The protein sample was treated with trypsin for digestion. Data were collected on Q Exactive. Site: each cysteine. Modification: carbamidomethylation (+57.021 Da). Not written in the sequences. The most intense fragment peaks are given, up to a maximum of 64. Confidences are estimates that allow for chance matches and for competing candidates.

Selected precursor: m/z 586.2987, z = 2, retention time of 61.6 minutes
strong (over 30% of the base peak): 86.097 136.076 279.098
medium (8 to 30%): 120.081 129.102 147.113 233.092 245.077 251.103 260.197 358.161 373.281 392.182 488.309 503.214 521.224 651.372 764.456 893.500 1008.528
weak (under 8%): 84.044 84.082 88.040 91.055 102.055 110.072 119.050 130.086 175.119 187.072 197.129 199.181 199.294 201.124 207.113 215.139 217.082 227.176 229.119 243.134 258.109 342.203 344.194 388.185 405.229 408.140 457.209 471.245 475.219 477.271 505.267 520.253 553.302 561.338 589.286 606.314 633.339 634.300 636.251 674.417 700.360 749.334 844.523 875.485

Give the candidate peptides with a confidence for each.
#1 YDELYDLIK: 0.99

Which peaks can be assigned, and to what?
136.08 -> imm(Y); 86.10 -> imm(L/I); 279.10 -> b2; 392.18 -> internal LYD; 251.10 -> a2; 651.37 -> y5; 1008.53 -> y8; 147.11 -> y1; 764.46 -> y6; 893.50 -> y7; 129.10 -> y1-H2O; 260.20 -> y2; 245.08 -> internal DE; 488.31 -> y4; 373.28 -> y3; 521.22 -> b4; 358.16 -> internal DEL; 503.21 -> b4-H2O; 408.14 -> b3; 84.08 -> imm(K-NH3); 505.27 -> internal LYDL; 130.09 -> y1-NH3; 199.18 -> internal LI-CO; 102.06 -> imm(E); 201.12 -> internal DL-CO; 875.49 -> y7-H2O; 229.12 -> internal DL; 84.04 -> imm(E-H2O); 243.13 -> internal EL; 215.14 -> internal EL-CO; 342.20 -> internal DLI; 227.18 -> internal LI; 217.08 -> internal DE-CO; 88.04 -> imm(D)

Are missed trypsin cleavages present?
No missed sites.

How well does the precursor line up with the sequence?
Since the calculated m/z is 586.2977, the error works out to +1.7 ppm.

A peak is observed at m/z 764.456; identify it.
Ion: y6. m/z: 764.456. Corresponds to the last 6 residues (LYDLIK), charge 1+.